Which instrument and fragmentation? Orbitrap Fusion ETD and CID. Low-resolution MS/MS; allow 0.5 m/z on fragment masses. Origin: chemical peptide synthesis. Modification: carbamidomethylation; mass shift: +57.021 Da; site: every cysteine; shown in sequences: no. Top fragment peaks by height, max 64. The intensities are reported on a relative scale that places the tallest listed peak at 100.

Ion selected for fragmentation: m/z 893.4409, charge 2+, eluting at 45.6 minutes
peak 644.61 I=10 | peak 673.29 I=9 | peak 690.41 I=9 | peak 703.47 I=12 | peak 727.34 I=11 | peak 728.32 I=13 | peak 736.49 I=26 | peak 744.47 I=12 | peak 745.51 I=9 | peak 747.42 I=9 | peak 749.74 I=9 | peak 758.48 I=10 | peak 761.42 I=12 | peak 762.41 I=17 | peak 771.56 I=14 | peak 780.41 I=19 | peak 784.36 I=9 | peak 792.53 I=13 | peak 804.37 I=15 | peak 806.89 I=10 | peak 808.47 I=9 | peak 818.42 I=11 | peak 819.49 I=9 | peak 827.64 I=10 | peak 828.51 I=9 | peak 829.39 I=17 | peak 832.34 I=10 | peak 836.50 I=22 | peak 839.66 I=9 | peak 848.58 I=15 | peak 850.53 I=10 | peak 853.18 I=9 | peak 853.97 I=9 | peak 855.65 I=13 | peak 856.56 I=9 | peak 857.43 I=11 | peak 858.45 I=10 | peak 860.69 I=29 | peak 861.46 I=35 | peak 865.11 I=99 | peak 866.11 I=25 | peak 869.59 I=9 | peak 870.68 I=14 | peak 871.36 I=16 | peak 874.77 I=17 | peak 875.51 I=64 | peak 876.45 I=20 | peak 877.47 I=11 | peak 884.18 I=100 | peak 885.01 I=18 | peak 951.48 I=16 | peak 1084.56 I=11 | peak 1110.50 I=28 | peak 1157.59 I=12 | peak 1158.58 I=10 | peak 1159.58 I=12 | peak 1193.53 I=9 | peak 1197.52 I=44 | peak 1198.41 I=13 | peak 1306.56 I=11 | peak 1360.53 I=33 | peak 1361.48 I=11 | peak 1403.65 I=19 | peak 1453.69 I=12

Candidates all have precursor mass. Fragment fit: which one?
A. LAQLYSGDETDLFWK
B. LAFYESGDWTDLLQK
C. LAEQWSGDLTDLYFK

The answer is A. Count the b and y ions that match: 8 for A, 2 for B and 4 for C.

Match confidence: almost certain
Explained peaks:
y9	1110.50
y10 +S	1197.52
y11 +Y	1360.53
b8	848.58
b11 +ETD	1193.53
b12 +L	1306.56
b13 +F	1453.69
precursor-H2O++	884.18
y10 13C	1198.41
y11 13C	1361.48